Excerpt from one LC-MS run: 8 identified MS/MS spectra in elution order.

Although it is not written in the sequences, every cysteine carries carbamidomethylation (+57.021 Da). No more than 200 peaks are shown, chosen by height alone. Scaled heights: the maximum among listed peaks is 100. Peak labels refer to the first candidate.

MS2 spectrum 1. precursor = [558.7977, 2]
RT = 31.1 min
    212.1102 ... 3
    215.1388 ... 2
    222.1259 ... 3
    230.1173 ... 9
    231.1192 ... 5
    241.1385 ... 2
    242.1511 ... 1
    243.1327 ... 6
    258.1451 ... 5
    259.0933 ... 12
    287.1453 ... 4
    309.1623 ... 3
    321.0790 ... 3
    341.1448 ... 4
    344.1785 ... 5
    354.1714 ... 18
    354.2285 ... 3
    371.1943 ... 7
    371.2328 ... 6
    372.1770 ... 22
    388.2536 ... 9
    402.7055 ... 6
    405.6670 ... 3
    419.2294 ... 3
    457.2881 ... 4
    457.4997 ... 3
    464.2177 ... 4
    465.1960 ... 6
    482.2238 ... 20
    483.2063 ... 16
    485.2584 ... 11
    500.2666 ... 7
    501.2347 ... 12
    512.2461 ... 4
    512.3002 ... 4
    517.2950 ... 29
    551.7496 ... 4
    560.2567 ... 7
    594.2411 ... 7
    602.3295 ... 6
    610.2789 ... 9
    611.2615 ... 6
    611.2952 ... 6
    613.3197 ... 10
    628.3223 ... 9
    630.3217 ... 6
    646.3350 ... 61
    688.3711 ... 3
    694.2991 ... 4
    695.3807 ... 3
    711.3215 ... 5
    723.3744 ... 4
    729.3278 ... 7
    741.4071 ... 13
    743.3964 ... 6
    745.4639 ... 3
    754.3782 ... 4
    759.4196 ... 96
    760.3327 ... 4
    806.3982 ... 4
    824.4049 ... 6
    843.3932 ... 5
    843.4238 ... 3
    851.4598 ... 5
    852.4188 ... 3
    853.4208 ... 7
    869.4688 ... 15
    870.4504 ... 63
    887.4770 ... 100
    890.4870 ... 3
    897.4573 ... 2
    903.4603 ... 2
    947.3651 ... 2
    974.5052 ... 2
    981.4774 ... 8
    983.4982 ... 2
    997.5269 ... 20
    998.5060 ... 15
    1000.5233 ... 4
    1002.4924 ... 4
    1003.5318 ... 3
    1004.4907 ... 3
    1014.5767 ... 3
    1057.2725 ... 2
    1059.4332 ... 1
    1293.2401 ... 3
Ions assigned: 887.4770 y7+, 759.4196 y6+, 870.4504 y7-NH3+, 646.3350 y5+, 517.2950 y4+, 372.1770 int. IEE, 997.5269 y8-H2O+, 998.5060 y8-NH3+, 869.4688 y7-H2O+, 741.4071 y6-H2O+, 259.0933 int. EE, 485.2584 int. IEEL, 388.2536 y3+, 628.3223 y5-H2O+, 500.2666 y4-NH3+, 729.3278 b6+, 243.1327 int. IE, 824.4049 b7-H2O+, 711.3215 b6-H2O+, 258.1451 y2-NH3+, 341.1448 b3-NH3+, 215.1388 int. IE-CO
Match: TQQIEELQK, near certain, 99%
Elemental formula: C47H81N13O18; Source protein: Isocitrate lyase (aceA, P0A9G6); Residues: 5-13

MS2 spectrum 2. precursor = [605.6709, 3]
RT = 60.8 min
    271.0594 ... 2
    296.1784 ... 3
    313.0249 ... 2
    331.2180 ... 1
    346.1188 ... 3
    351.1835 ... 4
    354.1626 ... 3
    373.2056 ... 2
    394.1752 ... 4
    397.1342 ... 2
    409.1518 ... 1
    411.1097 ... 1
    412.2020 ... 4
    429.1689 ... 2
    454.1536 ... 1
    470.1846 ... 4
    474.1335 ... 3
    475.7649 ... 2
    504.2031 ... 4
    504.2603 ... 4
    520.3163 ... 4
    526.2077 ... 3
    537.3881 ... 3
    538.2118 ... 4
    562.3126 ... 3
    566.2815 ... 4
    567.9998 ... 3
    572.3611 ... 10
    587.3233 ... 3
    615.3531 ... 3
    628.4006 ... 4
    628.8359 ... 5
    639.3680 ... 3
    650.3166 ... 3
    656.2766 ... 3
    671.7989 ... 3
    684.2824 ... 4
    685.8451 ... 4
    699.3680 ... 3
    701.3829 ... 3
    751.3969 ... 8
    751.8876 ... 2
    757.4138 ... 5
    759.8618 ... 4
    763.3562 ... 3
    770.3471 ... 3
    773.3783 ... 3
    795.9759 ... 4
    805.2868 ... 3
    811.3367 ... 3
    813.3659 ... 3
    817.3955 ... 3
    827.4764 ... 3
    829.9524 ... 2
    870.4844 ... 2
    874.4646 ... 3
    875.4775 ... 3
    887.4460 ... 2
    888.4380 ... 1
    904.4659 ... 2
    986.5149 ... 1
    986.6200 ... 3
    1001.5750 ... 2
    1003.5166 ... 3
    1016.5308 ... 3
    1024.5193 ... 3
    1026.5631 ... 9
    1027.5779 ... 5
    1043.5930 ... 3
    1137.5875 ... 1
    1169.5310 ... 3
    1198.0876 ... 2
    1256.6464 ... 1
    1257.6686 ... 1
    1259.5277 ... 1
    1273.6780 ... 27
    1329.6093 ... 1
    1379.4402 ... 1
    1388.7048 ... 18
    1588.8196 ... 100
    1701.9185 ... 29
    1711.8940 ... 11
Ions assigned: 1588.8196 y14+, 1273.6780 y11+, 1388.7048 y12+, 572.3611 y4+, 1026.5631 y9-NH3+, 751.3969 y13++, 628.8359 y11-NH3++, 685.8451 y12-H2O++, 1043.5930 y9+, 1256.6464 y11-NH3+, 331.2180 y2+
Match: ILSIDTEGLTAEQIRR, near certain, 99%
Elemental formula: C77H135N23O27; Source protein: Putative selenoprotein YdfZ (ydfZ, P64465); Residues: 28-43

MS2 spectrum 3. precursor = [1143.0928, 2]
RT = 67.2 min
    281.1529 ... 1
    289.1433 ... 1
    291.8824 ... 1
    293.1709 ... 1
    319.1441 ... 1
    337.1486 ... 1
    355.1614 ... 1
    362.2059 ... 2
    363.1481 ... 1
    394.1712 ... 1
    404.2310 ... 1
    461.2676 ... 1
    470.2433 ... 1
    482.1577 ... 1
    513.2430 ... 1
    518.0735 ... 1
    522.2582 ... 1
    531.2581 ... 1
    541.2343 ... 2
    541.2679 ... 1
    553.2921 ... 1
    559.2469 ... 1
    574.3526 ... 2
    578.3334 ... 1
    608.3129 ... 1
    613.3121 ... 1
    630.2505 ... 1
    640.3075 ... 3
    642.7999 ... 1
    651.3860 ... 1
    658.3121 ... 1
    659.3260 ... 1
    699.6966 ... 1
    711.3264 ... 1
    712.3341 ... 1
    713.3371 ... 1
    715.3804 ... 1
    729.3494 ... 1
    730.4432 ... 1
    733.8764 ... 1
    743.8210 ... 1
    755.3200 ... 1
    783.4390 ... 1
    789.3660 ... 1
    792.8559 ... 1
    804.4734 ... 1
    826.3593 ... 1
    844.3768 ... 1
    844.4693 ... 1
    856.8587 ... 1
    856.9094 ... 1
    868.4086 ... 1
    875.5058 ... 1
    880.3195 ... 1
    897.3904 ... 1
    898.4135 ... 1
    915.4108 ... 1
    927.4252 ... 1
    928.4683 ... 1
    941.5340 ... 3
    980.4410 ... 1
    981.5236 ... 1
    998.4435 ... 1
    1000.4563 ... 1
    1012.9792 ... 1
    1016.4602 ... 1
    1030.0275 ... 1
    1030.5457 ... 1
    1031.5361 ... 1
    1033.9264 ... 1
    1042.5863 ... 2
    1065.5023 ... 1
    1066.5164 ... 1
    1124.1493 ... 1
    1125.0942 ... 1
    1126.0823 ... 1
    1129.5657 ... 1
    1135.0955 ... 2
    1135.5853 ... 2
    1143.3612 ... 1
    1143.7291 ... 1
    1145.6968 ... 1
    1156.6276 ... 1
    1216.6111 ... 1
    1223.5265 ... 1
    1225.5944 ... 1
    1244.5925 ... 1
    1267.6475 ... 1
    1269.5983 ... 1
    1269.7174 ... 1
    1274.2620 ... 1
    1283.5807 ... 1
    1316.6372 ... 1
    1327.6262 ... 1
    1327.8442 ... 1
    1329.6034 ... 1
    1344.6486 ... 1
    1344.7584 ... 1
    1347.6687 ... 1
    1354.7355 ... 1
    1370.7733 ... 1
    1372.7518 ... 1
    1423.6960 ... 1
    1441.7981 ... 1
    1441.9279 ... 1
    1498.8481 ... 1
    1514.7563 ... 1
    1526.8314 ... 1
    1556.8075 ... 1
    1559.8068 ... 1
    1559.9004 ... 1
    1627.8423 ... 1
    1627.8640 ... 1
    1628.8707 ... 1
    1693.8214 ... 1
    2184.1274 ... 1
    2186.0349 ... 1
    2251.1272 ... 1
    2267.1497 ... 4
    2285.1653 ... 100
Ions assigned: 2285.1653 parent+, 640.3075 b6-H2O+, 941.5340 y10+, 362.2059 y4+, 574.3526 y6+, 1042.5863 y11+, 541.2343 b5-H2O+, 1156.6276 y12+, 844.3768 b8+, 461.2676 y5+, 658.3121 b6+, 998.4435 b10-H2O+, 1269.7174 y13+, 1441.7981 y15+, 729.3494 b7+, 730.4432 y8+, 394.1712 b4-H2O+, 1370.7733 y14+, 826.3593 b8-H2O+, 1016.4602 b10+, 1327.6262 b13-NH3+, 1627.8640 y17+, 1344.6486 b13+, 897.3904 b9-H2O+, 559.2469 b5+, 355.1614 b3+, 844.4693 y9+, 337.1486 b3-H2O+, 1030.0275 y21++, 712.3341 b7-NH3+, 1316.6372 a13+, 1225.5944 b12-H2O+, 1556.8075 y16+, 1693.8214 b17-H2O+, 915.4108 b9+, 1628.8707 y17+ isotope, 1423.6960 b14-H2O+
Match: EPQGFVADATINTPNGVLVASGK, very likely, 90%
Elemental formula: C100H161N27O34; Source protein: Ribosome-associated factor Y (yfiA, P0AD51); Residues: 44-66

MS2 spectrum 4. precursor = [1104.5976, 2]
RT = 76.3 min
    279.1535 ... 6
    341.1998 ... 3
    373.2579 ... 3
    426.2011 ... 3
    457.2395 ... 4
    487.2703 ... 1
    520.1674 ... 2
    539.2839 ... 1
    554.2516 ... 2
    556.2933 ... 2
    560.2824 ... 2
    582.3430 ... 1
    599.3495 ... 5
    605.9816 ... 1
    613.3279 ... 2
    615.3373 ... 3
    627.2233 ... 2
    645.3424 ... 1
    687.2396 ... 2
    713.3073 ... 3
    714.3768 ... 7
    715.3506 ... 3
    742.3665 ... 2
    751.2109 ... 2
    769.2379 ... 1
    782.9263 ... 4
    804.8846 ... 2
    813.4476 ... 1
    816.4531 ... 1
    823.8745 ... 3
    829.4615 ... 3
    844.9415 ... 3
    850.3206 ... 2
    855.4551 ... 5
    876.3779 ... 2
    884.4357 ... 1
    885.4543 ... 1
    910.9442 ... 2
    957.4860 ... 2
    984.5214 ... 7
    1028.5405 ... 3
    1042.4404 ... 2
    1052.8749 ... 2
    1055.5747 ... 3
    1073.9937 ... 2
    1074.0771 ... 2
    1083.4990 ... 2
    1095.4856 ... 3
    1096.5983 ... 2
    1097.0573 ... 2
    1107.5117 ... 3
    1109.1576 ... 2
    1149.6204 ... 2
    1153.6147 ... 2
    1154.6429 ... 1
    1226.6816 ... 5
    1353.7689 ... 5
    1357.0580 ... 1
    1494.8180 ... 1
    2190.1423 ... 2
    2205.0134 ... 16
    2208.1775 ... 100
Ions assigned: 2208.1775 parent+, 714.3768 y6+, 855.4551 b9+, 599.3495 y5+, 457.2395 b5+, 1055.5747 y9+, 373.2579 y3+, 613.3279 b7+, 742.3665 b8+, 1153.6147 b13+, 813.4476 y7+, 1494.8180 b16+
Match: VAASQGVELGAGIEIVDPEVVR, very likely, 90%
Elemental formula: C96H162N26O33; Source protein: Phosphate acetyltransferase (pta, P0A9M8); Residues: 444-465

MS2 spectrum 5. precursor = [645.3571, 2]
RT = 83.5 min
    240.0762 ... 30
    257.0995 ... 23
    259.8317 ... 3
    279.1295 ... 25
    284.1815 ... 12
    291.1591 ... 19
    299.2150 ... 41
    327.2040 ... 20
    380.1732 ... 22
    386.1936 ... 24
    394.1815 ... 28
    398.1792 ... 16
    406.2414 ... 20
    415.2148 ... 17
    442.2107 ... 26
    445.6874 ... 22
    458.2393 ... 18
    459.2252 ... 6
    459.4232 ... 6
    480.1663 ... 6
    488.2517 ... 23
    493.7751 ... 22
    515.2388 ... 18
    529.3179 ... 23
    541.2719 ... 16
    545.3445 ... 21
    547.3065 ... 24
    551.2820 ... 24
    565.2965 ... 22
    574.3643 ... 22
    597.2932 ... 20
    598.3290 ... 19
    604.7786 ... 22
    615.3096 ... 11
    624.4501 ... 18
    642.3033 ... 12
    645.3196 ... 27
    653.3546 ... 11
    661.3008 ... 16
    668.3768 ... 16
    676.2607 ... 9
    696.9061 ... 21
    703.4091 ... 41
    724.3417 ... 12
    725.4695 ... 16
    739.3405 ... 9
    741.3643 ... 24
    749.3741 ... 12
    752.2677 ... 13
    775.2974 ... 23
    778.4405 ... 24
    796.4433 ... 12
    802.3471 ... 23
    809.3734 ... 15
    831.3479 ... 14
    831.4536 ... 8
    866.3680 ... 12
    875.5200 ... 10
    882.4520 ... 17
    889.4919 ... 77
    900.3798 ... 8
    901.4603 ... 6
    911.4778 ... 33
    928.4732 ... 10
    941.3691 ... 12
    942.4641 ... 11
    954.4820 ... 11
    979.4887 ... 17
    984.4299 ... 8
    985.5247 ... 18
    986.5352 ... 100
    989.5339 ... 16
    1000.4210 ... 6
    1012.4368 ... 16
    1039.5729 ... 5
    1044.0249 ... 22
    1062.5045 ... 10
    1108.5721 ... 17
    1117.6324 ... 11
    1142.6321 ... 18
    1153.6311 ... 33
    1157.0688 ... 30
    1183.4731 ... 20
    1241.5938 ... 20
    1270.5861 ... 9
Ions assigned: 986.5352 y8+, 889.4919 y7+, 703.4091 y6+, 493.7751 y8++, 1142.6321 y10+
Match: FGVPWMINVVK, very likely, 90%
Elemental formula: C63H96N14O13S; Source protein: Protein YjdN (yjdN, P16681); Residues: 132-142

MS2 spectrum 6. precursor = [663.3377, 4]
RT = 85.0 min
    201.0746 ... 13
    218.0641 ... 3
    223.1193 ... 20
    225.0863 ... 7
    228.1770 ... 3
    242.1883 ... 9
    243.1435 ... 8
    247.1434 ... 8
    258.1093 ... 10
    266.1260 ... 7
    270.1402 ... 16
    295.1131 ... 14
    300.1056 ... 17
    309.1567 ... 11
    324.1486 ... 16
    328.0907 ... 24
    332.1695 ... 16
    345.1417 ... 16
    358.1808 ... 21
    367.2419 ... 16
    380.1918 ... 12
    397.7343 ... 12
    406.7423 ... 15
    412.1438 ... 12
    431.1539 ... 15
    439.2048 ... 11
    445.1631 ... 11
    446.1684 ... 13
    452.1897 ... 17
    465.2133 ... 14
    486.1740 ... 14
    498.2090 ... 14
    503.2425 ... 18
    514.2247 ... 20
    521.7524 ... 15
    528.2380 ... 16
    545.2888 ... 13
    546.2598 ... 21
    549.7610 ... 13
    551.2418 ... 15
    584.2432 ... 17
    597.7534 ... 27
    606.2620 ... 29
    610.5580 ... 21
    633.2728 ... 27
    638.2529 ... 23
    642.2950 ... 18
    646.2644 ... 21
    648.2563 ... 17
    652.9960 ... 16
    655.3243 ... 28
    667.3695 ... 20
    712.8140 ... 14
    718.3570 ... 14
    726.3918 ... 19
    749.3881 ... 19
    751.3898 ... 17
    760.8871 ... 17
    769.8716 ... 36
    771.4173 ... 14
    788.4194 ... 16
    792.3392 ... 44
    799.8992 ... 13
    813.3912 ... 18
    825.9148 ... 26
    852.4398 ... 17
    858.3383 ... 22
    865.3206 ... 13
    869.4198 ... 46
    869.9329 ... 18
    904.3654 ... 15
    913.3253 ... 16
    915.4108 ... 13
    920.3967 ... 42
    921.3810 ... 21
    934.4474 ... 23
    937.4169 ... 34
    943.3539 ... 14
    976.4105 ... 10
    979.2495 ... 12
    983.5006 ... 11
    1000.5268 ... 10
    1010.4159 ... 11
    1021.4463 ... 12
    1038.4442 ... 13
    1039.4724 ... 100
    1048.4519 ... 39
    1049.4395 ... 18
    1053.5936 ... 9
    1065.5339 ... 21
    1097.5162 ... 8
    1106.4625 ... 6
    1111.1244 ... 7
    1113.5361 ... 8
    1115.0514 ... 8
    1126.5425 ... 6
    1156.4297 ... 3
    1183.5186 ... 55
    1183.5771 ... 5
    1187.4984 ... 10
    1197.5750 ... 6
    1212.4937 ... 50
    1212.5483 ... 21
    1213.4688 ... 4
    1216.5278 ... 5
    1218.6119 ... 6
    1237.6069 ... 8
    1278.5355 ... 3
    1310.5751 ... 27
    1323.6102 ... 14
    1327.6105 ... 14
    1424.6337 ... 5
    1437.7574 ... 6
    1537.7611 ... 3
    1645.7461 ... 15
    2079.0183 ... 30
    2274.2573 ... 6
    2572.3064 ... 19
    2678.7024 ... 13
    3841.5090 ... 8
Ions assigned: 1039.4724 y9+, 869.4198 y15++, 2079.0183 y20+, 655.3243 y5+, 825.9148 y14++, 813.3912 y7+, 1323.6102 y11+, 1000.5268 b11+, 1113.5361 y21++, 1424.6337 y12+, 1537.7611 y13+
Match: IVPDFAAAGASIITFHPEASEHVDR, very likely, 90%
Elemental formula: C119H180N32O37; Source protein: Ribulose-phosphate 3-epimerase (rpe, P0AG09); Residues: 77-101

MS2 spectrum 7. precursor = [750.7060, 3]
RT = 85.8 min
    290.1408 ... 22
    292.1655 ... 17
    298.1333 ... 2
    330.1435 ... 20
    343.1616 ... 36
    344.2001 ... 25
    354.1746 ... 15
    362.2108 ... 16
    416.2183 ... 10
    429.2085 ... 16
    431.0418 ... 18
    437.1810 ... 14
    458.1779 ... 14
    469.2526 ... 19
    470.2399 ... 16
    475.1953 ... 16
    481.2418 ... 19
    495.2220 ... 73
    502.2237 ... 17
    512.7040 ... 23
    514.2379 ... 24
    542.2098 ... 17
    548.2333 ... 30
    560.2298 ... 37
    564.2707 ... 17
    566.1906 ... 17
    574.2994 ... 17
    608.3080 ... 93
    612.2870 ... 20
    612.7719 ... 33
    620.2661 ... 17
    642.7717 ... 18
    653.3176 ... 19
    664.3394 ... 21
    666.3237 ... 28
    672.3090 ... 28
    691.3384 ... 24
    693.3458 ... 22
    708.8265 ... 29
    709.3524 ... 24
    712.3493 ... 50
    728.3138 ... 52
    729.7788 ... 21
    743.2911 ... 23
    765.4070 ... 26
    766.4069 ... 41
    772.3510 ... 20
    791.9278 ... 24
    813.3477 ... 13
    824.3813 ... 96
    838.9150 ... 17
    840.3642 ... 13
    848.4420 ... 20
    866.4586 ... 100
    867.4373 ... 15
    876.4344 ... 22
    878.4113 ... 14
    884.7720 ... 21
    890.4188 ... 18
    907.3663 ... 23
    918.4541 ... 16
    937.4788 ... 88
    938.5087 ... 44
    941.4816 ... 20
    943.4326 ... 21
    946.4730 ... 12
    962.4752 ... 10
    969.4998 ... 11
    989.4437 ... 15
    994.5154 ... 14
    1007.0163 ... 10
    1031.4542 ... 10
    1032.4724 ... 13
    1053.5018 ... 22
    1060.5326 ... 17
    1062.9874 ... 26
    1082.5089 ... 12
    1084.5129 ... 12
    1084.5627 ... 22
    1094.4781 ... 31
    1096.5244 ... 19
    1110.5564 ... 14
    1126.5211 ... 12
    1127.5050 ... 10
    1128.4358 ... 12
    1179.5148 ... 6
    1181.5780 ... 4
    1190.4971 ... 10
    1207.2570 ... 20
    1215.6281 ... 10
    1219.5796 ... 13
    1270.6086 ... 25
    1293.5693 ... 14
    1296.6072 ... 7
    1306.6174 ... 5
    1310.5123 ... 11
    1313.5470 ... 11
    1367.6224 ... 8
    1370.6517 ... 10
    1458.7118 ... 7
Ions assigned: 866.4586 y7+, 824.3813 b7+, 608.3080 b5+, 937.4788 b8+, 495.2220 b4+, 343.1616 int. DLN, 765.4070 y6+, 709.3524 b6+, 691.3384 b6-H2O+, 1084.5627 y9+, 848.4420 y7-H2O+, 330.1435 b3-H2O+, 469.2526 y8++, 292.1655 y2-H2O+, 1367.6224 b12-NH3+, 1296.6072 y11-NH3+, 1181.5780 y10-H2O+
Match: M(ox)TVFITDLNDFATINEVYK, near certain, 99%
Elemental formula: C102H156N22O33S; Source protein: Putative reactive intermediate deaminase TdcF (tdcF, P0AGL2); Residues: 74-92

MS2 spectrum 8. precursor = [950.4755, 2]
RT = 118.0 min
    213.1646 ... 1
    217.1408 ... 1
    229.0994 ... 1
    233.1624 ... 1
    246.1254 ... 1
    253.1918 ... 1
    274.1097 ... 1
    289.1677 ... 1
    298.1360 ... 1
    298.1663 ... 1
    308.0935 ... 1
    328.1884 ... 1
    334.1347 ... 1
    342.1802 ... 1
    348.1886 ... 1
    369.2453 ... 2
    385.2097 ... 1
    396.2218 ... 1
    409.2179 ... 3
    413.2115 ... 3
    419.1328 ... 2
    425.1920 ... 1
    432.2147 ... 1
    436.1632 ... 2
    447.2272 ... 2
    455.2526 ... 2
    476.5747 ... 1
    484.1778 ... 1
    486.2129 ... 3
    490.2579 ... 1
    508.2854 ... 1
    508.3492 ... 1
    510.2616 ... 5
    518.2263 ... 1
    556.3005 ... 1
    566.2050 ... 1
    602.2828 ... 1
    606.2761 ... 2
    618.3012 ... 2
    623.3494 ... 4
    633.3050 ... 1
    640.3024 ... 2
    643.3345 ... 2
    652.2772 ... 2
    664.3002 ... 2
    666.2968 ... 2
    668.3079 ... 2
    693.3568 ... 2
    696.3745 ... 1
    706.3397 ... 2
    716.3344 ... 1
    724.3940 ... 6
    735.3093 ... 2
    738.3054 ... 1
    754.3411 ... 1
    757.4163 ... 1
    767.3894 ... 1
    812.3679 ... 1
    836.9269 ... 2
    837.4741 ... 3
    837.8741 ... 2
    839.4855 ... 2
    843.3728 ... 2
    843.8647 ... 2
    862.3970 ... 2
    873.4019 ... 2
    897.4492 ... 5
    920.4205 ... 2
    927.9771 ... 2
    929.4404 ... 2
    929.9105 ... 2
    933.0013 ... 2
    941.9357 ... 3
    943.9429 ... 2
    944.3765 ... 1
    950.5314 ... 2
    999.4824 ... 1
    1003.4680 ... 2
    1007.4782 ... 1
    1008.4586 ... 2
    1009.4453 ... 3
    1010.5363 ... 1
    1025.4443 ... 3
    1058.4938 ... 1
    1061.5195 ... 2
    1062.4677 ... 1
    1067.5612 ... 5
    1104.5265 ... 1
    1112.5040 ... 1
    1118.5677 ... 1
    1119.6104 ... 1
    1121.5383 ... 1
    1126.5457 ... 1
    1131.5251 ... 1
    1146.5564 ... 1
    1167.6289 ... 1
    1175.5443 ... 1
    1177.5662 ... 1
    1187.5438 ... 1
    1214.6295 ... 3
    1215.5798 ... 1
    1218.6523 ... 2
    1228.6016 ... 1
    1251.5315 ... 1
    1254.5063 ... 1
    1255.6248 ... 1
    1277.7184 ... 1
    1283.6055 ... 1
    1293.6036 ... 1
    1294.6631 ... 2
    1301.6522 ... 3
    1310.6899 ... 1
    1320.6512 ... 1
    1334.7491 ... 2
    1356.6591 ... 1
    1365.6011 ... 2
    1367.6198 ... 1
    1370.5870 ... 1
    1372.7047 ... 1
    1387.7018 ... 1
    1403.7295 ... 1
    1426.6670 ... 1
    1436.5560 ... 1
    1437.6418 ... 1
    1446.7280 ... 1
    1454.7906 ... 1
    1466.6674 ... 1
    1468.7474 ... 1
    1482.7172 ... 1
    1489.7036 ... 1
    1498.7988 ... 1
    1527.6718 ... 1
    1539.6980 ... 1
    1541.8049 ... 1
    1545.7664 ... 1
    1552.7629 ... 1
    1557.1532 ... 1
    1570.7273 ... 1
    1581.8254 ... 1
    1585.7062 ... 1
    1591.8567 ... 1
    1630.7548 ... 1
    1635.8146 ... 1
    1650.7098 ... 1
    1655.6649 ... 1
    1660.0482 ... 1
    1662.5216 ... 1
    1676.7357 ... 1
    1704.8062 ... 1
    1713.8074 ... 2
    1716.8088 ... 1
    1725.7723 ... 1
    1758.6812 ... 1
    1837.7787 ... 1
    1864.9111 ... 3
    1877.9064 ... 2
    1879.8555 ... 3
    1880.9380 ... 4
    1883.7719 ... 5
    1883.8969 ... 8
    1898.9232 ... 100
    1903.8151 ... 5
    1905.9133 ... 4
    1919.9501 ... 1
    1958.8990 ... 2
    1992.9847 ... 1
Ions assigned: 1067.5612 y10+, 897.4492 y8+, 1301.6522 y12+, 409.2179 y3+, 413.2115 b4+, 1214.6295 y11+, 668.3079 b6-H2O+, 693.3568 y6+, 873.4019 b8-NH3+, 836.9269 y15++, 508.2854 y4+, 1010.5363 y9+, 342.1802 b3+
Match: LNNAWSFGLGFNAVYAR, very likely, 90%
Elemental formula: C89H126N24O23; Source protein: Long-chain fatty acid transport protein (fadL, Q8XCN6); Residues: 161-177

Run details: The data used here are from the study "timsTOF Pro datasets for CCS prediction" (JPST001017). Sample organism: Escherichia coli. Tryptic digest of Escherichia coli proteins was fractionated by strong cation exchange (SCX) StageTips and measured on a trapped ion mobility instrument. The data serve to test a model that predicts peptide collision cross section (CCS) values. Conditions of this sample: run type: fraction series; extract: tryptic digest, SCX StageTip fractionation; fraction: SCX fraction 2. The protease here was trypsin. Mass spectrometer used: timsTOF Pro.